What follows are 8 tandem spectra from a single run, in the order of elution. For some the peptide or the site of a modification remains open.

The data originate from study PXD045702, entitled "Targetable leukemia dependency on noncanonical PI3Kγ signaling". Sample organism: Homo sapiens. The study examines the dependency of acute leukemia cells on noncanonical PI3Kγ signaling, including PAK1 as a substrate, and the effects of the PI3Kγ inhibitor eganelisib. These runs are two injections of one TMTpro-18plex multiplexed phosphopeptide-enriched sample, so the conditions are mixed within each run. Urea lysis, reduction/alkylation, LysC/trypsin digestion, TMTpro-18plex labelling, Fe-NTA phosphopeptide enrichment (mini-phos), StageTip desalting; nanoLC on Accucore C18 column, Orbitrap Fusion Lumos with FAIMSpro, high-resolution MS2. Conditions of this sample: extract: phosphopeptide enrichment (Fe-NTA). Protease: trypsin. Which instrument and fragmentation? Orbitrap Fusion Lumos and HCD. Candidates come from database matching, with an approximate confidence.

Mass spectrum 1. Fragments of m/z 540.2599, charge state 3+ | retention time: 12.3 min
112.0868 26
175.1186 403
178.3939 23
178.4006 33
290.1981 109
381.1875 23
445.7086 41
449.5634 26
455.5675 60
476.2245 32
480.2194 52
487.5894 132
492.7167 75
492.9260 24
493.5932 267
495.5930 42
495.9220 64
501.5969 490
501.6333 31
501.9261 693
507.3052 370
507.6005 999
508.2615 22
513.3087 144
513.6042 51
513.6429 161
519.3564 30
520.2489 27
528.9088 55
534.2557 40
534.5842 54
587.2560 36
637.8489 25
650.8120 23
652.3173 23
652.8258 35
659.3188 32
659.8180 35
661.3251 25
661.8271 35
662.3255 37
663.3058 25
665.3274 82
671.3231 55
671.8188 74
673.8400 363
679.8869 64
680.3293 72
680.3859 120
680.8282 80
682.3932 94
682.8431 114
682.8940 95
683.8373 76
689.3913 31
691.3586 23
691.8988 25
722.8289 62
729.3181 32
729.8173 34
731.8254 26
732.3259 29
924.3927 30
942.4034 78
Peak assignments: {"y1 +R": 175.1186, "y3 +WD": 476.2245, "y5++ +RE": 381.1875, "y6++ +E": 445.7086, "b8++": 722.8289, "y4-H2O": 587.2560, "y7-H3PO4++": 480.2194, "b8-H3PO4++": 673.8400, "parent-H3PO4+++": 507.6005, "parent-H2O+++": 534.2557, "parent-NH3+++": 534.5842, "R-NH3 immonium": 112.0868}
Putative peptide: [TMTpro]-TRS[Phospho]EREWDR, 75%; else [TMTpro]-T[Phospho]RSEREWDR, 25%
The fragments leave the site open.

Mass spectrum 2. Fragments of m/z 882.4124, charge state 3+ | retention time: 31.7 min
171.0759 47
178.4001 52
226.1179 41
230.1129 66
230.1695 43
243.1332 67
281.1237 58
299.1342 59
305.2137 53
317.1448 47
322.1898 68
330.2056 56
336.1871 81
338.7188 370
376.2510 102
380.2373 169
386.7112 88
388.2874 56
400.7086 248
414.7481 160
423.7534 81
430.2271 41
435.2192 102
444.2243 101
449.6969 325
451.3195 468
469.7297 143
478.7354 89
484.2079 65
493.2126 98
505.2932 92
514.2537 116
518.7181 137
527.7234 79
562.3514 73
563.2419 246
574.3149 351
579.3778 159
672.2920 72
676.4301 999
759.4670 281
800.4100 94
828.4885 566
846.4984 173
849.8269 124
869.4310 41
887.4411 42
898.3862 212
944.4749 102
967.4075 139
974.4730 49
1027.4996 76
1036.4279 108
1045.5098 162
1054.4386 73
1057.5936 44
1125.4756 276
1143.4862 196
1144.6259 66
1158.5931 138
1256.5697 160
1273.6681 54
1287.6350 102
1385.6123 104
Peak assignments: {"y1 +K[TMTpro]": 451.3195, "y2 +Q": 579.3778, "y3 +P": 676.4301, "y3++": 338.7188, "y5 +ST[Phospho]": 944.4749, "b1 +[TMTpro]-A": 376.2510, "b2 +E": 505.2932, "b3 +S[Phospho]": 672.2920, "b5 +PE": 898.3862, "b8 +SSA": 1143.4862, "b9 +I": 1256.5697, "b10 +E": 1385.6123, "y2-NH3": 562.3514, "y3-NH3++": 330.2056, "y4-H3PO4": 759.4670, "y4-H3PO4++": 380.2373, "y5-H3PO4": 846.4984, "y5-H3PO4++": 423.7534, "b3-H3PO4": 574.3149, "b5-H3PO4": 800.4100, "b6-H3PO4": 887.4411, "b6-H2O": 967.4075, "b7-H3PO4": 974.4730, "b7-H2O": 1054.4386, "b8-H3PO4": 1045.5098, "b8-H2O": 1125.4756, "b9-H3PO4": 1158.5931, "b10-H3PO4": 1287.6350, "internal PQ": 226.1179, "internal TQ": 230.1129, "internal IE": 243.1332, "internal STQ-H2O": 299.1342, "internal STQ": 317.1448, "whole tag": 305.2137}
Putative peptide: [TMTpro]-AES[Phospho]PESSAIESTQST[Phospho]PQK[TMTpro], 98%

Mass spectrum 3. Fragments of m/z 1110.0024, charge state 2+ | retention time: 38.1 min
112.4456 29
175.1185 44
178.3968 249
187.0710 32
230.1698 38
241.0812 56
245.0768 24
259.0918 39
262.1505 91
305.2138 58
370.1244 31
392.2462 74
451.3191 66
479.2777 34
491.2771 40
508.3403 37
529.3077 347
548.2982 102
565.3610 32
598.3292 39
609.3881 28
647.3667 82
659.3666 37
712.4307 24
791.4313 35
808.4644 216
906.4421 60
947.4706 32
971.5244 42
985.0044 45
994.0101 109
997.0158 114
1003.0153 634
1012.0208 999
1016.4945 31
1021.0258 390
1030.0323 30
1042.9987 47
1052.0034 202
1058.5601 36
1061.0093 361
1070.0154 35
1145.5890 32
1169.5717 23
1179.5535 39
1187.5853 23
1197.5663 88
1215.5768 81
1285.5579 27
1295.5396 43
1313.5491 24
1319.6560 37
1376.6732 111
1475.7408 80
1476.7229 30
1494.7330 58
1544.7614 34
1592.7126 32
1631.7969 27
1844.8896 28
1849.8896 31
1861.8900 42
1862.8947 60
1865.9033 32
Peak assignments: {"y1 +R": 175.1185, "y2 +S": 262.1505, "y5 +PAV": 529.3077, "y8 +PIS[Phospho]": 906.4421, "b1 +[TMTpro]-S": 392.2462, "b2 +S": 479.2777, "b10": 1313.5491, "y6-H3PO4": 598.3292, "y8-H3PO4": 808.4644, "y9-H3PO4": 971.5244, "y10-H3PO4": 1058.5601, "y11-H3PO4": 1145.5890, "y13-H3PO4": 1319.6560, "y14-H3PO4": 1376.6732, "y15-H3PO4": 1475.7408, "b3-H3PO4": 548.2982, "b4-H3PO4": 647.3667, "b10-H3PO4": 1215.5768, "b10-H2O": 1295.5396, "b13-H3PO4": 1592.7126, "a10": 1285.5579, "parent-H3PO4++": 1061.0093, "whole tag": 305.2138}
Putative peptide: [TMTpro]-SSS[Phospho]VGSSSSYPIS[Phospho]PAVSR, 98%

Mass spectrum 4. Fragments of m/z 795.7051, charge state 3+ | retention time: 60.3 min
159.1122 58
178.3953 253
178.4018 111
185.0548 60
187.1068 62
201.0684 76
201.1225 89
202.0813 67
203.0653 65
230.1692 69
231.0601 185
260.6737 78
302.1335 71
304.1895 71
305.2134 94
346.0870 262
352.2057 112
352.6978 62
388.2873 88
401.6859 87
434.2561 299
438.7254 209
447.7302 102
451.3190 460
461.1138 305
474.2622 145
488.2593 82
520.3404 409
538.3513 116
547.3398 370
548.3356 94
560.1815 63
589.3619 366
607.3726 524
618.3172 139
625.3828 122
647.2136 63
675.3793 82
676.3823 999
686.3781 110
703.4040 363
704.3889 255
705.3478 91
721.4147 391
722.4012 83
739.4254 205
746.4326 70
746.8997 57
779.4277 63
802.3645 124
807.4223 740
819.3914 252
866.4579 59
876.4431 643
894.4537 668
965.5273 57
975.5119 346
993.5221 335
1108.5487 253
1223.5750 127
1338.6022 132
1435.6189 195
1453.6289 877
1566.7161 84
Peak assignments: {"y1 +K[TMTpro]": 451.3190, "y2 +S[Phospho]": 618.3172, "y3 +S": 705.3478, "y4 +N": 819.3914, "b1 +[TMTpro]-E": 434.2561, "b2 +I": 547.3398, "b3 +E": 676.3823, "b4 +M": 807.4223, "b5 +S": 894.4537, "b6 +V": 993.5221, "b7 +D": 1108.5487, "b8 +D": 1223.5750, "b9 +D": 1338.6022, "b10 +D": 1453.6289, "b11 +I": 1566.7161, "y2-H3PO4": 520.3404, "y2-H3PO4++": 260.6737, "y3-H3PO4": 607.3726, "y3-H3PO4++": 304.1895, "y4-H3PO4": 721.4147, "y4-NH3": 802.3645, "y4-NH3++": 401.6859, "b5-H2O": 876.4431, "b6-H2O": 975.5119, "b10-H2O": 1435.6189, "a4": 779.4277, "a5": 866.4579, "a6": 965.5273, "internal SV-CO": 159.1122, "internal SV": 187.1068, "internal NS": 202.0813, "internal DD-CO": 203.0653, "internal DD": 231.0601, "internal SVD": 302.1335, "internal DDD": 346.0870, "internal DDDD": 461.1138, "whole tag": 305.2134}
Putative peptide: [TMTpro]-EIEMSVDDDDINSS[Phospho]K[TMTpro], 99%

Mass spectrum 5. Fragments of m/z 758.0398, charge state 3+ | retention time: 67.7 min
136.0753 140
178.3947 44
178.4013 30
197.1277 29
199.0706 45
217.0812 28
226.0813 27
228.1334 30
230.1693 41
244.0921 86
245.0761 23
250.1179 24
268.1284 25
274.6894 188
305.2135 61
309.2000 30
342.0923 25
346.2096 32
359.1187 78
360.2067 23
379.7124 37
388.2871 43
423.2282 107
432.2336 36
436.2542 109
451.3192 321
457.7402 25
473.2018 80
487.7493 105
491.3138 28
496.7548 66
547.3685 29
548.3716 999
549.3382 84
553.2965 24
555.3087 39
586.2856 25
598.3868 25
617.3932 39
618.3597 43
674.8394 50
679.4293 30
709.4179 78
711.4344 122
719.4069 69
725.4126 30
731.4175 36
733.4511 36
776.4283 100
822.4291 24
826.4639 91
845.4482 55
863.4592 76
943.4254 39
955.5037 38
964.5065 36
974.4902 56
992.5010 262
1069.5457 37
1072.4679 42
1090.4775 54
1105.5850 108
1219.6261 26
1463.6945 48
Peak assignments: {"y1 +K[TMTpro]": 451.3192, "y2 +P": 548.3716, "y2++": 274.6894, "y3 +Y": 711.4344, "y4 +D": 826.4639, "y5 +E": 955.5037, "y6 +N": 1069.5457, "b1 +[TMTpro]-M": 436.2542, "b2 +I": 549.3382, "b7": 1090.4775, "b3-H3PO4": 618.3597, "b4-H3PO4": 719.4069, "b5-H3PO4": 776.4283, "b6-H3PO4": 863.4592, "b6-H2O": 943.4254, "b7-H3PO4": 992.5010, "b7-H2O": 1072.4679, "b8-H3PO4": 1105.5850, "b9-H3PO4": 1219.6261, "b11-H3PO4": 1463.6945, "internal SE-H2O": 199.0706, "internal SE": 217.0812, "internal NE-H2O": 226.0813, "internal LN": 228.1334, "internal NE": 244.0921, "internal ED": 245.0761, "internal NED": 359.1187, "Y immonium": 136.0753, "whole tag": 305.2135}
Putative peptide: [TMTpro]-MIS[Phospho]TGSELNEDYPK[TMTpro], 85%; else [TMTpro]-MIST[Phospho]GSELNEDYPK[TMTpro], 10%
The fragments leave the site open.

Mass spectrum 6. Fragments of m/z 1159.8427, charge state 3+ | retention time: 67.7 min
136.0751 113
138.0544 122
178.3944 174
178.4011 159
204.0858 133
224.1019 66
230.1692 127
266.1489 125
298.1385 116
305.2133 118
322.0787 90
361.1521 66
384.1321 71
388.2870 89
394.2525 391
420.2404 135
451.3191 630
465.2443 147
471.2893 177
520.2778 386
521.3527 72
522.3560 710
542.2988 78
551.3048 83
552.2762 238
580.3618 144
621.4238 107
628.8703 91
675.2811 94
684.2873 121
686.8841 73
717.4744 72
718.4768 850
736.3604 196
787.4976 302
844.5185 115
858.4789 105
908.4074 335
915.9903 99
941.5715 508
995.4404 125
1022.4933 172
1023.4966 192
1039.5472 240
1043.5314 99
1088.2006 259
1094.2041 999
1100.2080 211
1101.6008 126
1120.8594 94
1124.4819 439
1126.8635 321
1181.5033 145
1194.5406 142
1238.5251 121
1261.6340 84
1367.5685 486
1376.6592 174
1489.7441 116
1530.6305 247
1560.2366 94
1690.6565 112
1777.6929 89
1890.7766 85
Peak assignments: {"y1 +K[TMTpro]": 451.3191, "y2 +A": 522.3560, "y3 +V": 621.4238, "y4 +P": 718.4768, "y7 +PGS[Phospho]": 1039.5472, "y7++": 520.2778, "b1 +[TMTpro]-C[Carbamidomethyl]": 465.2443, "b2 +S": 552.2762, "b4 +PS": 736.3604, "b6 +GD": 908.4074, "b7 +S": 995.4404, "b8 +E": 1124.4819, "b9 +G": 1181.5033, "b10 +G": 1238.5251, "b11 +E": 1367.5685, "b12 +Y": 1530.6305, "b13 +C[Carbamidomethyl]": 1690.6565, "b14 +S": 1777.6929, "b15 +I": 1890.7766, "y5-H3PO4": 787.4976, "y5-H3PO4++": 394.2525, "y6-H3PO4": 844.5185, "y7-H3PO4": 941.5715, "y7-H3PO4++": 471.2893, "y8-H3PO4": 1101.6008, "y8-H3PO4++": 551.3048, "y9-H3PO4": 1261.6340, "y10-H3PO4": 1376.6592, "y11-H3PO4": 1489.7441, "internal PGS[Phospho]": 322.0787, "internal C[Carbamidomethyl]SI": 361.1521, "Y immonium": 136.0751, "whole tag": 305.2133}
Putative peptide: [TMTpro]-C[Carbamidomethyl]SPSGDSEGGEYC[Carbamidomethyl]SILDC[Carbamidomethyl]C[Carbamidomethyl]PGS[Phospho]PVAK[TMTpro], 99%

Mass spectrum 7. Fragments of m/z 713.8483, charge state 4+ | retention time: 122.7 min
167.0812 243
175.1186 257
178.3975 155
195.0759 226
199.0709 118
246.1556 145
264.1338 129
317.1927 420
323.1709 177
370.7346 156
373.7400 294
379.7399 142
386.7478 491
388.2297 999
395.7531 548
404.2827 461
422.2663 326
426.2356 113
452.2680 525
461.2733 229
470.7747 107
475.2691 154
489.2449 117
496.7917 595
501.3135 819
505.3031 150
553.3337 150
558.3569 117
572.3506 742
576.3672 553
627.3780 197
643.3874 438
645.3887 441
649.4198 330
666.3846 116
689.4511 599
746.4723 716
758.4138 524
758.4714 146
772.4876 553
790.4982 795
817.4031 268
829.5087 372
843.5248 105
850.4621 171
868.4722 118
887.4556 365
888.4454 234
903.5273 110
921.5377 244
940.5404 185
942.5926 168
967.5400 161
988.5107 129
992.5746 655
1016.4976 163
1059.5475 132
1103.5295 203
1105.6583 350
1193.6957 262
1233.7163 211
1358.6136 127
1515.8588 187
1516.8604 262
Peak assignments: {"y1 +R": 175.1186, "y2 +A": 246.1556, "y3 +A": 317.1927, "y4 +A": 388.2297, "y5 +L": 501.3135, "y6 +A": 572.3506, "y7 +A": 643.3874, "y8 +D": 758.4138, "y9 +E": 887.4556, "y10 +E": 1016.4976, "y11 +S": 1103.5295, "b3 +[TMTpro]-LSA": 576.3672, "b4 +I": 689.4511, "b5 +T": 790.4982, "b6 +M": 921.5377, "b7 +A": 992.5746, "b8 +L": 1105.6583, "b9 +Q": 1233.7163, "y14-H3PO4": 1358.6136, "b3-H2O": 558.3569, "b5-H2O": 772.4876, "b6-H2O": 903.5273}
Putative peptide: [TMTpro]-LSAITMALQYGS[Phospho]ESEEDAALAAAR, 90%; else [TMTpro]-LSAITMALQYGSES[Phospho]EEDAALAAAR, 5%
The fragments leave the site open.

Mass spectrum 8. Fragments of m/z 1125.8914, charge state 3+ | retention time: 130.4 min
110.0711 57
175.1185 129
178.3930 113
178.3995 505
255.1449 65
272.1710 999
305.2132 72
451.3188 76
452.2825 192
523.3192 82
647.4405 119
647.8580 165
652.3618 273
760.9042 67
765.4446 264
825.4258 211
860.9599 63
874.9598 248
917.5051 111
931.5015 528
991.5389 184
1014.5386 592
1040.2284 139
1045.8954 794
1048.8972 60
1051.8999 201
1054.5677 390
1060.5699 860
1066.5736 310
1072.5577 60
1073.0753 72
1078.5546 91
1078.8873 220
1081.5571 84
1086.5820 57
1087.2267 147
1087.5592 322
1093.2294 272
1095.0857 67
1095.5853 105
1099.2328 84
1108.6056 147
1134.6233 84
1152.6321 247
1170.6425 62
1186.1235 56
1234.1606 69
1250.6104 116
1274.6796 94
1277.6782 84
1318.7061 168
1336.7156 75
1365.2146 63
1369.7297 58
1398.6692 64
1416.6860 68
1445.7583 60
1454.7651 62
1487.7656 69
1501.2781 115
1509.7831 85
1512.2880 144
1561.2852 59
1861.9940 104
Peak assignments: {"y1 +R": 175.1185, "y2 +P": 272.1710, "y11": 1250.6104, "b1 +[TMTpro]-F": 452.2825, "b2 +A": 523.3192, "b3 +E": 652.3618, "b4 +L": 765.4446, "b6 +PE": 991.5389, "b8++ +FR": 647.8580, "b10++ +PE": 760.9042, "b11++ +E": 825.4258, "b12++ +V": 874.9598, "b13 +L": 1861.9940, "b13++": 931.5015, "y2-NH3": 255.1449, "y11-H3PO4": 1152.6321, "y13-H3PO4": 1416.6860, "b8-NH3": 1277.6782, "b15-H3PO4++": 1014.5386, "b19-H3PO4++": 1234.1606, "b22-H3PO4++": 1369.7297, "parent-H3PO4+++": 1093.2294, "whole tag": 305.2132}
Putative peptide: [TMTpro]-FAELPEFRPEEVLPS[Phospho]PTLQSLATS[Phospho]PR, 65%; else [TMTpro]-FAELPEFRPEEVLPS[Phospho]PTLQS[Phospho]LATSPR, 30%
The fragments leave the site open.